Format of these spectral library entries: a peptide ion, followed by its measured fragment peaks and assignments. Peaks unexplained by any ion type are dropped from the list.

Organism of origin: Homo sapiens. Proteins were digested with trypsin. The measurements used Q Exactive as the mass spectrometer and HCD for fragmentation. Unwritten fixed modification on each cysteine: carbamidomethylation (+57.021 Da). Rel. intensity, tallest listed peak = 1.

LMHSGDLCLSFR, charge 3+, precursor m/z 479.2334
<pre>
175.119   0.757 [y1+]
201.123   0.133 [LS internal]
225.101   0.128 [HS internal]
305.161   0.206 [y2-NH3+]
382.192   0.256 [b3+]
397.148   0.265 [HSGD internal]
409.223   0.971 [y3+]
522.304   1.000 [y4+]
641.274   0.663 [b6+]
682.334   0.192 [y5+]
</pre>
Confidence: 0.99

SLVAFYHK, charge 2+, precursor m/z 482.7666
<pre>
147.112   0.044 [y1+]
173.128   1.000 [a2+]
201.123   0.300 [b2+]
266.161   0.205 [y2-H2O+]
284.171   0.260 [y2+]
301.130   0.187 [YH internal]
318.183   0.039 [VAF internal]
447.236   0.046 [y3+]
594.307   0.042 [y4+]
665.344   0.080 [y5+]
</pre>
Confidence: 0.99